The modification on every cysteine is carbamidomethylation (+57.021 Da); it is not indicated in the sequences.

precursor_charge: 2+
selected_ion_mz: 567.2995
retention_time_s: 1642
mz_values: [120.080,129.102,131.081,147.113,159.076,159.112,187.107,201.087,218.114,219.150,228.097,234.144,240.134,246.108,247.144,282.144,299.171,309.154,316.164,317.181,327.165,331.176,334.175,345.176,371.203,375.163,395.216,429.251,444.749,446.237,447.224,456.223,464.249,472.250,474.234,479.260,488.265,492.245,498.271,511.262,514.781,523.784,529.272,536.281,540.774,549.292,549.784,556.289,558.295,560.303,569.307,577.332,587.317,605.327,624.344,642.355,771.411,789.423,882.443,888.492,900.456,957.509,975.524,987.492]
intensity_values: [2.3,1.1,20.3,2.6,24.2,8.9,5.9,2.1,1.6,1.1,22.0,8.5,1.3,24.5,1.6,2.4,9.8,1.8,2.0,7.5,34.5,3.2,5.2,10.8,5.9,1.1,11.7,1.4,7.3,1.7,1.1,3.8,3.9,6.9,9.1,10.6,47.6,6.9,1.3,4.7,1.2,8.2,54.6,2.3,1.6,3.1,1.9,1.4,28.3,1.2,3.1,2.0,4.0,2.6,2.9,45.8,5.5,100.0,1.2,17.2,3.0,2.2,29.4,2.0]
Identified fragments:
147.113 → y1 +K
234.144 → y2 +S
371.203 → y3 +H
472.250 → y4 +T
529.272 → y5 +G
642.355 → y6 +L
789.423 → y7 +F
395.216 → y7^2
888.492 → y8 +V
444.749 → y8^2
975.524 → y9 +S
488.265 → y9^2
523.784 → y10^2 +A
159.076 → b2 +SA
246.108 → b3 +S
345.176 → b4 +V
492.245 → b5 +F
605.327 → b6 +L
900.456 → b9 +GTH
987.492 → b10 +S
129.102 → y1-H2O
511.262 → y5-H2O
624.344 → y6-H2O
771.411 → y7-H2O
957.509 → y9-H2O
479.260 → y9-H2O^2
514.781 → y10-H2O^2
228.097 → b3-H2O
327.165 → b4-H2O
474.234 → b5-H2O
587.317 → b6-H2O
882.443 → b9-H2O
131.081 → a2
218.114 → a3
317.181 → a4
464.249 → a5
577.332 → a6
558.295 → precursor-H2O^2
159.112 → int SV-CO
187.107 → int SV
219.150 → int VF-CO
247.144 → int VF
316.164 → int SVF-H2O
334.175 → int SVF
120.080 → immonium F
Peptide: SASVFLGTHSK
Confidence in the match: 99%
PTMs: none
Formula: C50H80N14O16
Monoisotopic mass: 1132.5877 Da
Precursor neutral mass: 1132.584 Da

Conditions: Experimental condition: run type: standard. Which fragmentation method? HCD. Material: synthetic peptides.